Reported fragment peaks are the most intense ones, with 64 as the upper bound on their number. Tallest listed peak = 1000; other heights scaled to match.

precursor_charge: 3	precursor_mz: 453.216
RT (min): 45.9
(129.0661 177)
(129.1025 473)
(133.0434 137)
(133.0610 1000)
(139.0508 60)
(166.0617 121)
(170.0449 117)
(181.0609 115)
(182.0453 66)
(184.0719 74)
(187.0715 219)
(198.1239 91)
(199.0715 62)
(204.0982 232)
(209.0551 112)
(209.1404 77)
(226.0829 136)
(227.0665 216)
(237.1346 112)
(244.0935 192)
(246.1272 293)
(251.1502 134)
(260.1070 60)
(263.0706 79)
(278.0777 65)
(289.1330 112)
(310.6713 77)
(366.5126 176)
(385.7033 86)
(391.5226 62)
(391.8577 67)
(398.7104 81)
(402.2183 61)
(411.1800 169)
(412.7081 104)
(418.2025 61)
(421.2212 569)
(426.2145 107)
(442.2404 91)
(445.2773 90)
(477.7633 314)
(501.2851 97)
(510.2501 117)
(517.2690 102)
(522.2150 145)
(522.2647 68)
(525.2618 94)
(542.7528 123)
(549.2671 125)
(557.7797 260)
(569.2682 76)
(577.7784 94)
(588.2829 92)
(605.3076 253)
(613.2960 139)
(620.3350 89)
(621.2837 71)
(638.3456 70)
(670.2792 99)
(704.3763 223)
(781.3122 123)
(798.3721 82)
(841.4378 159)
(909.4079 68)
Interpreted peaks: imm C(cam) 133.04, y2-NH3 187.07, y2 204.10, b2-H2O 226.08, b2-NH3 227.07, b2 244.09, internal C(+57.02)KL 402.22, internal C(+57.02)IH 411.18, y7-NH3++ 412.71, y7++ 421.22, y4 445.28, y8++ 477.76, internal VC(+57.02)KL 501.29, internal C(+57.02)IHV 510.25, internal HVC(+57.02)K 525.26, y9-NH3++ 549.27, y9++ 557.78, b9-NH3++ 569.27, b9++ 577.78, y5-NH3 588.28, y5 605.31, y10-NH3++ 613.30, y6 704.38, y7 841.44
Best match: DQC(+57.02)IHVC(+57.02)KLNA 0.99
PTMs: carbamidomethylation on C3 and carbamidomethylation on C7
Calculated mass: 1356.6278 Da
Bond coverage: 7 of 10
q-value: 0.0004
From protein: F-box-like/WD repeat-containing protein TBL1XR1 (LOC113492719, A0A7E5VCX7)
Protein positions: 319-329
Taxon: Trichoplusia ni
Neutral mass: 1356.626 Da
Stretches of unproven order: D1-Q2, K8-L9, N10-A11

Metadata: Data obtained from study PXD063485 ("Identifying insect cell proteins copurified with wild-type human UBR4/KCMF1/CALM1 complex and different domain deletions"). The specimen is from Trichoplusia ni. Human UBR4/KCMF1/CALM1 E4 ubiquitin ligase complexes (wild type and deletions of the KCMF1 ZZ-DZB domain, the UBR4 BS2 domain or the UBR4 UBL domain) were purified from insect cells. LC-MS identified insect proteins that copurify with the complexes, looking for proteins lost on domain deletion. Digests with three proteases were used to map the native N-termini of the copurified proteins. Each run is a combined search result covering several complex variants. Experimental condition: strain: High Five cells; material: purified recombinant human UBR4/KCMF1/CALM1 complex with copurified insect proteins; extract: HisTrap affinity and size-exclusion purification. Proteins were proteolysed with Asp-N. Acquired on Orbitrap Exploris 480 with HCD.